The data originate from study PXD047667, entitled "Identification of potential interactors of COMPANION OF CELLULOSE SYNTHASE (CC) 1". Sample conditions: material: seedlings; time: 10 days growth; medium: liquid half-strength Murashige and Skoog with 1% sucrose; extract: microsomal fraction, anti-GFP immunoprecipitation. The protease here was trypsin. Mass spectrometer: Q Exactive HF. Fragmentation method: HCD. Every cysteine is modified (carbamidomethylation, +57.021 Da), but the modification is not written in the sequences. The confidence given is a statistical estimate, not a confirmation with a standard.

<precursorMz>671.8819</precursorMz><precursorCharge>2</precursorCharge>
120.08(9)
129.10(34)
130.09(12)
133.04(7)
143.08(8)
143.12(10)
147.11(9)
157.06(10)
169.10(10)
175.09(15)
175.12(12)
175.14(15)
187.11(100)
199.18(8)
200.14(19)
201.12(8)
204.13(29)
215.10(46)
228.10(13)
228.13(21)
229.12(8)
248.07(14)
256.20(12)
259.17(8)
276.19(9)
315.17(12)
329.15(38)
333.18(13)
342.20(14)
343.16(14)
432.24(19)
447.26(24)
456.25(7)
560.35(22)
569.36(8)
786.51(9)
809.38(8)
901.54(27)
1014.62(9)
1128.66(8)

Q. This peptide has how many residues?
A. Length: 12 residues.

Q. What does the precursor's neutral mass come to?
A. Multiplying (m/z − 1.00728) by 2 gives a neutral mass of 1341.749 Da.

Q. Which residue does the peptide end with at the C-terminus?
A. Lysine, K.

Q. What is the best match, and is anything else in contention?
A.
1) DVNLDLIKVEGK, 99%

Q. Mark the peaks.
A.
129.10  y1-H2O
130.09  y1-NH3
147.11  y1
187.11  a2
200.14  int NL-CO
201.12  int LD-CO
204.13  y2
215.10  b2
228.13  int NL
229.12  int LD
315.17  y3-H2O
329.15  b3
333.18  y3
342.20  int LDL
343.16  int NLD
432.24  y4
447.26  b8-H2O^2+
456.25  int NLDL
560.35  y5
786.51  y7
901.54  y8
1014.62  y9
1128.66  y10

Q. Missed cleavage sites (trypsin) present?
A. 1, after K8.

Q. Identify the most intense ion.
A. What appears at m/z 187.11 is a2, namely the first 2 residues (DV), charge 1+, minus CO.